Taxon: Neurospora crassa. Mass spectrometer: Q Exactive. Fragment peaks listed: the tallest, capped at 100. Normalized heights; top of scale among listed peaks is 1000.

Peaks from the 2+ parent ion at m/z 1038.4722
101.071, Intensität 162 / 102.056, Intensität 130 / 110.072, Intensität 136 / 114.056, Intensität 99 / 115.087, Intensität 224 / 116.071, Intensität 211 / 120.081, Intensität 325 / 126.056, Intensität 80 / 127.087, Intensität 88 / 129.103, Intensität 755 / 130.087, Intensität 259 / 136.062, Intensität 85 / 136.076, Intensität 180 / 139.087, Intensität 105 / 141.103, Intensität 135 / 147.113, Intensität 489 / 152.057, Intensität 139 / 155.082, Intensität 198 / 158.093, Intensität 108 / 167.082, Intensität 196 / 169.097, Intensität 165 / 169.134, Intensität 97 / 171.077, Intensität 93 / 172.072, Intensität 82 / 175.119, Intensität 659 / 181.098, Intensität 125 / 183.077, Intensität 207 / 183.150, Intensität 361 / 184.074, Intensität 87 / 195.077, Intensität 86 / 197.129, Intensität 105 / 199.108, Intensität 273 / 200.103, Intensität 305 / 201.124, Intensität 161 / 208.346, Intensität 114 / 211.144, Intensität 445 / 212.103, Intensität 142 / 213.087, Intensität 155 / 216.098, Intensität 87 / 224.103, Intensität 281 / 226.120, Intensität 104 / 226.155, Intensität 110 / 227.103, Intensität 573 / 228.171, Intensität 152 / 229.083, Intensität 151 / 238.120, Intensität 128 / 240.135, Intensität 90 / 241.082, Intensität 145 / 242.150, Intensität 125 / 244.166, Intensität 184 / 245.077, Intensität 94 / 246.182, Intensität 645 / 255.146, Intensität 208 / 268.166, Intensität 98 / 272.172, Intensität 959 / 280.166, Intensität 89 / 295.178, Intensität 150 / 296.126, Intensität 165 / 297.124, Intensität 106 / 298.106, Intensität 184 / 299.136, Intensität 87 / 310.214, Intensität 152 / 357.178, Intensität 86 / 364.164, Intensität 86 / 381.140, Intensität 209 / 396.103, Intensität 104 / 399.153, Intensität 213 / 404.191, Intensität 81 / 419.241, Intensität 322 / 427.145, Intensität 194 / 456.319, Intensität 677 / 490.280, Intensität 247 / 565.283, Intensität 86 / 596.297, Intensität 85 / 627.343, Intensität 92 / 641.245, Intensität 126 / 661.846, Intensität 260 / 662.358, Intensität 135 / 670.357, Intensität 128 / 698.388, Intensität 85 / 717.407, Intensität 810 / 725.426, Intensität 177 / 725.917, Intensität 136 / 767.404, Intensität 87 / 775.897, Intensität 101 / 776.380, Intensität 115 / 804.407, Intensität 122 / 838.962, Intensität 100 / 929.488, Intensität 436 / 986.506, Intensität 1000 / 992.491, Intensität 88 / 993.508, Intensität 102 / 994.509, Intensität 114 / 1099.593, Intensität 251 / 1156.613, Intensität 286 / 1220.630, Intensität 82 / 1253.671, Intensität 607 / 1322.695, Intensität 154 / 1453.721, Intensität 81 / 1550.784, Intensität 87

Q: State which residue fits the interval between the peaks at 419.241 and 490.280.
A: The gap comes to 71.039. The residue that fits is alanine (A), residue mass 71.037.

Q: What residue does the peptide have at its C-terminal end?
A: It is arginine (R).

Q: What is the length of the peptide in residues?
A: Residue count: 21.

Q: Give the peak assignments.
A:
  101.07 Q immonium
  120.08 F immonium
  158.09 y1-17
  175.12 y1
  183.08 b2-17
  200.10 b2
  212.10 internal-GGP
  242.15 internal-GLA
  255.15 y2-17
  268.17 internal-PGL
  272.17 y2
  297.12 b3-17
  396.10 internal-PMS[Phospho]
  419.24 y3
  490.28 y4
  627.34 y13^2
  661.85 y14-98^2
  662.36 y14-98^2 13C
  717.41 y7
  775.90 y16-98^2
  804.41 y17-98^2
  929.49 y9
  986.51 y10
  1099.59 y11
  1156.61 y12
  1253.67 y13
  1322.70 y14-98
  1453.72 y15-98
  1550.78 y16-98

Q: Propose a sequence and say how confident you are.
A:
1. AQNGGPMS[Phospho]PGLGPDGGLAFPR | confident

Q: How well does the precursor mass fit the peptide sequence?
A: Calculated m/z: 1038.4721; error: +0.1 ppm.

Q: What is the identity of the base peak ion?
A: The peak at m/z 986.506 is the ion y10, which here means the last 10 residues (GPDGGLAFPR), charge 1+.